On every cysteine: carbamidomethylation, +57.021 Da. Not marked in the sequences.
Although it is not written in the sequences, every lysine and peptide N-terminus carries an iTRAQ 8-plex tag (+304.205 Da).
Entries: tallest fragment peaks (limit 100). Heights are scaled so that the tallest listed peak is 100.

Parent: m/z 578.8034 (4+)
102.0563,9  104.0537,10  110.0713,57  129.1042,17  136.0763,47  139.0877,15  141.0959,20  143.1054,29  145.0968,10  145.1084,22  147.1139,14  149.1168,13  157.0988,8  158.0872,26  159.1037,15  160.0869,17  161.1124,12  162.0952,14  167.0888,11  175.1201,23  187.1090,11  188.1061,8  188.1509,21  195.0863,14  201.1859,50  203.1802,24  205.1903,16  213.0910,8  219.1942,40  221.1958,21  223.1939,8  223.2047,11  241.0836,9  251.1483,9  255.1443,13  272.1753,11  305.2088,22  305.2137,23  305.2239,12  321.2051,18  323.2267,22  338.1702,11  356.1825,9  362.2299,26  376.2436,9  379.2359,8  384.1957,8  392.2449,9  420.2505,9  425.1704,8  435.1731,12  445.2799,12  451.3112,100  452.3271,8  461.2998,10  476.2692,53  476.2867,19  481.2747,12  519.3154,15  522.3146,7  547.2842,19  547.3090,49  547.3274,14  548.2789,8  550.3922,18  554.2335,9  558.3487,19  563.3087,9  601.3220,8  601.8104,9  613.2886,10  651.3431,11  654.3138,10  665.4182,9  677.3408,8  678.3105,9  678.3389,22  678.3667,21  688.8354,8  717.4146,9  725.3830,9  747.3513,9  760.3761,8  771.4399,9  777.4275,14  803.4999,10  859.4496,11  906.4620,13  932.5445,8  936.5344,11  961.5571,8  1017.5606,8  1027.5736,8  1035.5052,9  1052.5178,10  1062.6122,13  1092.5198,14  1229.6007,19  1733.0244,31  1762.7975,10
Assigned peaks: 451.31: y(1) | 550.39: y(2) | 665.42: y(3) | 936.53: y(6) | 362.23: b(1) | 476.27: b(2) | 547.31: b(3) | 678.37: b(4) | 777.43: b(5) | 906.46: b(6) | 1035.51: b(7) | 1092.52: b(8) | 1229.60: b(9) | 688.84: b(10)^2 | 1762.80: b(14) | 519.32: a(3) | 102.06: imm. E | 104.05: imm. M | 110.07: imm. H | 305.21: intact tag
Match: GNAMVEEGHFAAEDVK - 0.99
Chemical formula: C86[13C]14H158N26[15N]2O32S
Theoretical neutral mass: 2311.1728 Da
Mass error: +5.0 ppm
Bond coverage: 13 of 15
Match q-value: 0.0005

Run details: Derived from Felis catus. Conditions of this sample: time: 7 days post-infection. Proteolysis was carried out with trypsin. Instrument = TripleTOF 5600.